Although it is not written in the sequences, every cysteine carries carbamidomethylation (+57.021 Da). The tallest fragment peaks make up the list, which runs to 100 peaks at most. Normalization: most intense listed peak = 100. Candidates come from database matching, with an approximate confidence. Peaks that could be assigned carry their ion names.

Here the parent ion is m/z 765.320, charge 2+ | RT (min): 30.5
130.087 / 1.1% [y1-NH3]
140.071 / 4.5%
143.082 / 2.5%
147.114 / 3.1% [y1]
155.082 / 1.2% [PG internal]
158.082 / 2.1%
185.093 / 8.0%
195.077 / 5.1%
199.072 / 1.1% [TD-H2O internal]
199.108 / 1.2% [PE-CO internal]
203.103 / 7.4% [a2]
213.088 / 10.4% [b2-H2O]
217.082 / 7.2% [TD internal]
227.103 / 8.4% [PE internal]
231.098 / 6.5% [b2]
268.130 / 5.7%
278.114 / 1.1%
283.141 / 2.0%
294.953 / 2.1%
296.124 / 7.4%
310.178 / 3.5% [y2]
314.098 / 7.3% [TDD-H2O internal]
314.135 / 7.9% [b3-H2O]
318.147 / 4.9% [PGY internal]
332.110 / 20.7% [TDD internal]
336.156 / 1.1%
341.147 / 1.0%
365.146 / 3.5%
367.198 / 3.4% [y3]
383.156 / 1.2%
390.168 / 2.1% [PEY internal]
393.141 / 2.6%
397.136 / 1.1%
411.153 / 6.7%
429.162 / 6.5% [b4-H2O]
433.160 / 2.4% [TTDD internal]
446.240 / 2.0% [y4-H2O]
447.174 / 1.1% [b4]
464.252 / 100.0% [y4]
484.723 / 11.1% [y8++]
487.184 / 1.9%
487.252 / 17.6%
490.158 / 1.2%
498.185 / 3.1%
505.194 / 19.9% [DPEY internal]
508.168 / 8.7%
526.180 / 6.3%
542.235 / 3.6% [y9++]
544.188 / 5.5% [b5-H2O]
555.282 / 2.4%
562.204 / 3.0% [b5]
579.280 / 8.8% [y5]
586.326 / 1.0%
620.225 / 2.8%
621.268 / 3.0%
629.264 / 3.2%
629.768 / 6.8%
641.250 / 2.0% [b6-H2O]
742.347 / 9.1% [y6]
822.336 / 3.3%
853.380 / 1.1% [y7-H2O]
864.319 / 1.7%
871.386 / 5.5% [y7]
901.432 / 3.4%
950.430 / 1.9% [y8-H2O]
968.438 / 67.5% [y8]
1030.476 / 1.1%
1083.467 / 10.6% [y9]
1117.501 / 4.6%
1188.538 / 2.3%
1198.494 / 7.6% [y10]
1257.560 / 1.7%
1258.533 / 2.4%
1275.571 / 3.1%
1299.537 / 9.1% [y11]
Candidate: ETTDDPEYDPGYK, 0.99
Calculated monoisotopic mass: 1528.6205 Da | Share of listed intensity explained: 73% | Bond coverage: 11 of 12 | Protein match: Zinc finger protein 428 (ZNF428, Q96B54) | Protein positions: 54-66 | Precursor neutral mass: 1528.625 Da

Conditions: The specimen is from Homo sapiens. Fragmentation was done with HCD.